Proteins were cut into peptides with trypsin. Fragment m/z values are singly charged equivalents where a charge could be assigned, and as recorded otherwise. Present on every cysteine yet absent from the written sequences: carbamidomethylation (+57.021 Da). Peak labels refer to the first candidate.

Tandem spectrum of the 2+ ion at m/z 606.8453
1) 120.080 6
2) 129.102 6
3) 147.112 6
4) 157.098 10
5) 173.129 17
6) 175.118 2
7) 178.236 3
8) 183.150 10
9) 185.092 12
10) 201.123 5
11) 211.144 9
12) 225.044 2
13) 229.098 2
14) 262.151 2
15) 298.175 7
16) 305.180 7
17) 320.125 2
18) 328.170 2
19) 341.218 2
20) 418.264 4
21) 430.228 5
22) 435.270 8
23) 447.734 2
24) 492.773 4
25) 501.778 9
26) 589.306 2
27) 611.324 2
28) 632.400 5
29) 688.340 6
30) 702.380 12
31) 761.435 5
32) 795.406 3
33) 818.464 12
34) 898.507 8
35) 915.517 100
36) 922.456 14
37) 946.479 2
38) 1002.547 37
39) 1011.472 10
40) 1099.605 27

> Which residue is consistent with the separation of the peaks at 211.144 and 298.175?
The spacing comes out at 87.031. That corresponds to serine (S), residue mass 87.032.

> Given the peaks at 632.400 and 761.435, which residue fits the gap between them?
They sit 129.035 apart, and that matches glutamate (E) (residue mass 129.043).

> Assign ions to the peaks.
m/z 147.11: y1 +K
m/z 305.18: y3 +GT
m/z 418.26: y4 +I
m/z 632.40: y6 +TL
m/z 761.44: y7 +E
m/z 818.46: y8 +G
m/z 915.52: y9 +P
m/z 1002.55: y10 +S
m/z 501.78: y10^2
m/z 1099.61: y11 +P
m/z 211.14: b2 +LP
m/z 298.18: b3 +S
m/z 129.10: y1-H2O
m/z 492.77: y10-H2O^2
m/z 183.15: a2
m/z 157.10: PS-CO internal
m/z 185.09: PS internal

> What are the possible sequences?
{"LPSPGETLIGTK": 0.99}